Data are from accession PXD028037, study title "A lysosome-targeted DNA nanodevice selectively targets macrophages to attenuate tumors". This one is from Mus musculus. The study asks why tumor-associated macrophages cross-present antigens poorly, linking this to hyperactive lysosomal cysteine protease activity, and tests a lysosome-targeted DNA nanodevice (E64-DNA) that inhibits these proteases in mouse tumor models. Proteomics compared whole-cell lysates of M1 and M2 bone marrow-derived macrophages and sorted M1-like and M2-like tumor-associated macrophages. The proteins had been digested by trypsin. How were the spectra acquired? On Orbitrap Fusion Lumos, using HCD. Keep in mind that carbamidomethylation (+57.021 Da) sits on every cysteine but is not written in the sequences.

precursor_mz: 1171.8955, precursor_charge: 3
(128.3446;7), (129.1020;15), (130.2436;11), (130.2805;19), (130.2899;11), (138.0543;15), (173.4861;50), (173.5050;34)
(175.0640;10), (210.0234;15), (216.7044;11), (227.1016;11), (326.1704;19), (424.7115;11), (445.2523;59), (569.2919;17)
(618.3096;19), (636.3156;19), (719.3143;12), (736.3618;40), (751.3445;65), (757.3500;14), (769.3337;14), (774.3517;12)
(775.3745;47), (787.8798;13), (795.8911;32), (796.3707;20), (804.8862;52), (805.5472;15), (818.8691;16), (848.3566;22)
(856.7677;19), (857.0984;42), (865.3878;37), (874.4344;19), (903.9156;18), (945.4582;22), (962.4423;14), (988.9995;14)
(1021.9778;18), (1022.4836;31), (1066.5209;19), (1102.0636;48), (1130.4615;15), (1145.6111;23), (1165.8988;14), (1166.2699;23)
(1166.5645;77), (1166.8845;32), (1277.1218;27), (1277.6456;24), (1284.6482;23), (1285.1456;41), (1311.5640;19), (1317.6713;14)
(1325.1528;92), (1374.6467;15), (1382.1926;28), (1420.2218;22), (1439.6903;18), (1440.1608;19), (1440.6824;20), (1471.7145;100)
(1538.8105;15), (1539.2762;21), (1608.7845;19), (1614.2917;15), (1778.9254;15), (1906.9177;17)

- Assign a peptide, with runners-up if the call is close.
  KCFSIDNPGYEPEVVAVHPGGDTVAVGGTDGNVR (0.99)

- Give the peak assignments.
  internal EP 227.1016
internal PEV 326.1704
y4 445.2523
b5-H2O 618.3096
b5 636.3156
y16(2+) 736.3618
b6 751.3445
y8-H2O 757.3500
b13(2+) 769.3337
y8 775.3745
y17-H2O(2+) 795.8911
y17-NH3(2+) 796.3707
y17(2+) 804.8862
b14(2+) 818.8691
b7-NH3 848.3566
b7 865.3878
y9 874.4344
b16(2+) 903.9156
y10 945.4582
b8 962.4423
y21(2+) 988.9995
b18(2+) 1021.9778
b18(2+) iso1 1022.4836
y23(2+) 1102.0636
y12 1145.6111
prec-H2O(3+) 1165.8988
y24(2+) 1166.5645
b11 1311.5640
y27(2+) 1325.1528
y15 1374.6467
y28(2+) 1382.1926
y29(2+) 1439.6903
y16 1471.7145
y17 1608.7845